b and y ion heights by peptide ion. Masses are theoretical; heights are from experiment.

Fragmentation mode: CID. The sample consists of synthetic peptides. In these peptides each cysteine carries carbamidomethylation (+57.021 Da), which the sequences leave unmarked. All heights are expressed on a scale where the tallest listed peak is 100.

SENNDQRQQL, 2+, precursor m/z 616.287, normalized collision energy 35
217.082|4 = b2
260.160|6 = y2
331.125|2 = b3
388.219|5 = y3
445.168|3 = b4
486.710|7 = b8^2
508.249|43 = y8^2
544.320|22 = y4
550.739|100 = b9^2
560.195|21 = b5
572.771|2 = y9^2
672.379|16 = y5
688.253|4 = b6
787.406|9 = y6
844.354|15 = b7
901.449|7 = y7
972.413|21 = b8
1015.492|5 = y8

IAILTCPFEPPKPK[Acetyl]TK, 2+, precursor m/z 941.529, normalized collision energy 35
298.213|2 = b3
411.297|2 = b4
418.266|2 = y3
512.344|5 = b5
515.319|26 = y4
557.319|2 = y9^2
605.845|7 = y10^2
643.414|2 = y5
672.375|9 = b6
685.860|12 = y11^2
736.384|10 = y12^2
740.466|3 = y6
769.428|2 = b7
792.926|11 = y13^2
817.952|3 = b14^2
837.519|100 = y7
849.468|17 = y14^2
868.476|4 = b15^2
884.987|6 = y15^2
916.496|7 = b8
966.562|7 = y8
1045.539|19 = b9
1113.630|4 = y9
1210.683|57 = y10
1367.739|4 = b12
1370.714|20 = y11
1471.761|14 = y12
1584.845|1 = y13

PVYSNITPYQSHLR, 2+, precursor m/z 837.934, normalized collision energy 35
288.203|2 = y2
360.192|6 = b3
425.262|1 = y3
447.224|4 = b4
450.738|1 = y7^2
512.294|11 = y4
557.804|2 = y9^2
561.267|14 = b5
614.825|4 = y10^2
640.353|4 = y5
658.341|12 = y11^2
674.351|35 = b6
739.873|33 = y12^2
750.878|3 = b13^2
775.398|25 = b7
789.407|6 = y13^2
803.416|11 = y6
900.469|100 = y7
1001.516|89 = y8
1035.515|3 = b9
1114.600|13 = y9
1163.573|4 = b10
1228.643|11 = y10
1250.605|2 = b11
1315.675|10 = y11
1387.664|4 = b12
1478.739|2 = y12
1500.748|6 = b13

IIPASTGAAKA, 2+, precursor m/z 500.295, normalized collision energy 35
227.175|9 = b2
387.211|100 = y9^2
417.246|1 = y5
443.753|1 = y10^2
455.771|5 = b10^2
482.297|3 = b5
773.415|33 = y9
782.441|1 = b9

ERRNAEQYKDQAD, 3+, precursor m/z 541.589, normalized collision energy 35
205.082|9 = y2
221.630|2 = b3^2
278.651|2 = b4^2
286.151|1 = b2
288.635|1 = y5^2
314.170|2 = b5^2
333.140|3 = y3
370.167|6 = y6^2
378.691|26 = b6^2
434.196|5 = y7^2
442.252|31 = b3
448.167|2 = y4
498.717|100 = y8^2
524.252|92 = b8^2
576.262|7 = y5
588.299|59 = b9^2
645.813|61 = b10^2
669.308|2 = y11^2
709.842|38 = b11^2
739.326|10 = y6
745.361|14 = b12^2
756.375|2 = b6
867.384|5 = y7

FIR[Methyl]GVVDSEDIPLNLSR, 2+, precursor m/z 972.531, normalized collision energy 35
375.235|1 = y3
431.277|3 = b3
489.278|1 = y4
671.854|3 = b12^2
686.435|2 = b6
699.415|19 = y6
728.886|2 = y13^2
801.462|76 = b7
812.499|100 = y7
841.959|2 = b15^2
888.494|1 = b8
927.526|9 = y8
1017.536|5 = b9
1056.568|2 = y9
1132.563|94 = b10
1143.600|78 = y10
1245.647|18 = b11
1258.627|7 = y11
1357.696|5 = y12
1455.784|2 = b13
1456.764|2 = y13
1513.786|11 = y14
1569.827|1 = b14
1769.943|2 = b16

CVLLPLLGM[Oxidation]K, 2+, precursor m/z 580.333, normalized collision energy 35
260.106|28 = b2
294.148|2 = y2
351.170|7 = y3
373.190|44 = b3
450.783|4 = y8^2
464.254|8 = y4
486.274|40 = b4
500.317|6 = y9^2
674.391|100 = y6
696.411|4 = b6
787.475|43 = y7
809.495|8 = b7
866.517|2 = b8
900.559|89 = y8
1013.552|12 = b9

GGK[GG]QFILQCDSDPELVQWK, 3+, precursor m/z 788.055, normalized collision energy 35
243.127|4 = b4^2
280.663|2 = y4^2
333.192|14 = y2
337.205|1 = y5^2
357.188|11 = b3
373.203|6 = b6^2
401.727|4 = y6^2
429.745|8 = b7^2
450.253|53 = y7^2
461.251|37 = y3
485.247|22 = b4
493.775|8 = b8^2
507.766|6 = y8^2
551.282|4 = y9^2
560.319|39 = y4
573.790|10 = b9^2
608.796|13 = y10^2
631.303|25 = b10^2
632.315|22 = b5
673.403|35 = y5
674.819|31 = b11^2
688.811|39 = y11^2
732.333|64 = b12^2
745.399|91 = b6
752.840|66 = y12^2
780.859|3 = b13^2
802.446|12 = y6
809.383|56 = y13^2
845.380|14 = b14^2
858.483|49 = b7
865.925|12 = y14^2
899.499|100 = y7
901.923|18 = b15^2
939.459|22 = y15^2
951.457|39 = b16^2
986.542|43 = b8
1003.488|18 = y16^2
1014.525|25 = y8
1015.486|38 = b17^2
1101.557|20 = y9
1108.526|13 = b18^2
1124.557|2 = y17^2
1146.572|7 = b9
1216.584|13 = y10
1261.599|3 = b10
1348.631|3 = b11
1376.615|11 = y11
1463.658|10 = b12

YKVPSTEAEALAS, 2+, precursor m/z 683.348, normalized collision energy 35
290.171|1 = y3
292.166|13 = b2
361.208|1 = y4
391.234|15 = b3
488.287|2 = b4
490.251|2 = y5
538.767|7 = b10^2
561.288|3 = y6
575.319|4 = b5
595.309|31 = b11^2
601.817|2 = y12^2
630.827|100 = b12^2
791.378|1 = y8
805.409|9 = b7
876.446|6 = b8
878.410|2 = y9
975.463|29 = y10
1005.489|8 = b9
1074.531|10 = y11
1076.526|14 = b10
1189.610|22 = b11

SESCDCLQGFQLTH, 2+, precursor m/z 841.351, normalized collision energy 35
257.124|4 = y2
370.208|12 = y3
464.145|2 = b4
498.267|19 = y4
579.172|7 = b5
645.336|14 = y5
689.798|8 = y11^2
702.357|100 = y6
733.314|33 = y12^2
739.202|4 = b6
797.835|1 = y13^2
830.416|16 = y7
852.286|6 = b7
943.500|19 = y8
980.345|27 = b8
1037.366|7 = b9
1103.530|20 = y9
1184.435|17 = b10
1218.557|17 = y10
1312.493|13 = b11
1378.588|3 = y11
1425.577|5 = b12
1465.620|4 = y12
1526.625|4 = b13

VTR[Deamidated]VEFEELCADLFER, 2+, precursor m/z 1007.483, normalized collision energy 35
304.162|6 = y2
358.208|4 = b3
451.230|28 = y3
457.277|10 = b4
564.314|27 = y4
576.771|2 = y9^2
586.320|6 = b5
679.341|46 = y5
733.388|8 = b6
750.378|47 = y6
828.882|2 = y13^2
862.430|10 = b7
907.425|17 = y14^2
910.409|100 = y7
920.427|2 = b15^2
957.949|4 = y15^2
991.473|16 = b8
1023.493|44 = y8
1104.557|31 = b9
1152.535|40 = y9
1264.588|21 = b10
1281.578|35 = y10
1335.625|16 = b11
1428.646|40 = y11
1450.652|15 = b12
1557.689|43 = y12
1563.736|18 = b13
1656.757|19 = y13
1710.804|7 = b14
1839.847|4 = b15

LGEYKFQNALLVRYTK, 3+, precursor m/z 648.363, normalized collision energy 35
248.160|3 = y2
284.166|3 = y4^2
296.160|1 = b5^2
300.155|7 = b3
333.700|1 = y5^2
369.695|3 = b6^2
390.242|7 = y6^2
411.224|6 = y3
433.724|4 = b7^2
446.784|8 = y7^2
463.219|8 = b4
482.303|10 = y8^2
490.745|8 = b8^2
526.264|19 = b9^2
539.324|12 = y9^2
567.325|22 = y4
582.806|11 = b10^2
591.314|19 = b5
603.354|25 = y10^2
639.348|100 = b11^2
666.393|36 = y5
676.888|29 = y11^2
688.882|6 = b12^2
738.382|14 = b6
740.935|32 = y12^2
766.933|18 = b13^2
779.477|54 = y6
822.467|64 = y13^2
848.464|12 = b14^2
866.441|10 = b7
886.988|31 = y14^2
892.561|29 = y7
898.988|36 = b15^2
915.499|44 = y15^2
963.599|8 = y8
980.484|6 = b8
1051.521|17 = b9
1077.641|4 = y9
1164.605|6 = b10

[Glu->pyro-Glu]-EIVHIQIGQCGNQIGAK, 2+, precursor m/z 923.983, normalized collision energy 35
275.171|6 = y3
388.255|5 = y4
424.208|3 = y8^2
461.251|63 = b4
500.782|8 = b9^2
516.314|3 = y5
573.290|2 = y11^2
574.335|36 = b5
580.798|1 = b10^2
630.357|3 = y6
666.330|1 = b12^2
687.378|14 = y7
693.862|1 = y13^2
702.393|72 = b6
730.359|16 = b13^2
762.391|59 = y14^2
786.901|2 = b14^2
811.925|19 = y15^2
815.477|73 = b7
847.409|21 = y8
850.930|2 = b16^2
868.467|6 = y16^2
872.499|11 = b8
975.468|6 = y9
1000.557|19 = b9
1032.489|100 = y10
1145.573|54 = y11
1160.588|9 = b10
1217.609|4 = b11
1273.632|56 = y12
1331.652|7 = b12
1386.716|28 = y13
1459.711|11 = b13
1523.775|2 = y14
1572.795|16 = b14
1629.817|3 = b15
1700.854|5 = b16